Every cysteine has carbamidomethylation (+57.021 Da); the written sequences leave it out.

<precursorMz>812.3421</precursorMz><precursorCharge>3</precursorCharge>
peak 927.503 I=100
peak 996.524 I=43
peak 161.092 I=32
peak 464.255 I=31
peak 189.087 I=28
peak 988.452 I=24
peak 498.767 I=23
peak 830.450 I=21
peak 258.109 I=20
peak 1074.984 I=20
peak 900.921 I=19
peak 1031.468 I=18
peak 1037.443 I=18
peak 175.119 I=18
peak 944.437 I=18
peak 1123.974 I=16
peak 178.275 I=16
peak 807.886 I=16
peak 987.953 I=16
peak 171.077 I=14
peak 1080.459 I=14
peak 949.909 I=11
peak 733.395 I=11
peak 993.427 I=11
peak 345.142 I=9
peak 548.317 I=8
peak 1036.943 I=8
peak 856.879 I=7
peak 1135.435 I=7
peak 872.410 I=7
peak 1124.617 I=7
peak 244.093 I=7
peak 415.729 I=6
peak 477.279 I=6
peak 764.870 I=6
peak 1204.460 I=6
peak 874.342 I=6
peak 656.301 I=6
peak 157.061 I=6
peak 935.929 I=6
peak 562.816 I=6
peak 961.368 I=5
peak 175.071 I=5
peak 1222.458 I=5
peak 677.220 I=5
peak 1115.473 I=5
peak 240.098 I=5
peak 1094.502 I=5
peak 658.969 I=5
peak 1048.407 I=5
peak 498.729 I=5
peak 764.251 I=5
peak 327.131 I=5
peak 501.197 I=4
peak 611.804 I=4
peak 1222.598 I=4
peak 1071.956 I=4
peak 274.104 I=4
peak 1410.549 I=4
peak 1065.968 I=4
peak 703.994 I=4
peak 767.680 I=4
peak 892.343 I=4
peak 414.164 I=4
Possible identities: {"TSSSSSGESCAGDKS[Phospho]PPGQASSKR": "99%"}
Modified residues: phosphorylation on S15; Formula: C90H152N31O44PS; Matched intensity: 83%; Observed mass: 2434.004 Da
Ions assigned: 175.119 (y1), 477.279 (y4), 548.317 (y5), 733.395 (y7), 830.450 (y8), 415.729 (y8²⁺), 927.503 (y9), 464.255 (y9²⁺), 1094.502 (y10), 1222.598 (y11), 611.804 (y11²⁺), 856.879 (y16²⁺), 949.909 (y18²⁺), 993.427 (y19²⁺), 1036.943 (y20²⁺), 1080.459 (y21²⁺), 1123.974 (y22²⁺), 189.087 (b2), 996.524 (y10-H3PO4), 498.767 (y10-H3PO4²⁺), 1124.617 (y11-H3PO4), 562.816 (y11-H3PO4²⁺), 807.886 (y16-H3PO4²⁺), 872.410 (y17-H3PO4²⁺), 900.921 (y18-H3PO4²⁺), 944.437 (y19-H3PO4²⁺), 987.953 (y20-H3PO4²⁺), 1031.468 (y21-H3PO4²⁺), 1074.984 (y22-H3PO4²⁺), 171.077 (b2-H2O), 258.109 (b3-H2O), 345.142 (b4-H2O), 1410.549 (b15-H3PO4), 161.092 (a2), 157.061 (SS-H2O internal), 175.071 (SS internal), 244.093 (AGD internal), 274.104 (SGE internal), 988.452 (y20-H3PO4²⁺ isotope), 1037.443 (y20²⁺ isotope)

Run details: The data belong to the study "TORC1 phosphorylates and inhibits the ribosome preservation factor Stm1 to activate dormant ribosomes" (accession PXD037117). The study covers Saccharomyces cerevisiae and Homo sapiens. Recorded for this sample: extract: phosphopeptides (Fe(III)-IMAC enrichment). Instrument | Orbitrap Fusion Lumos.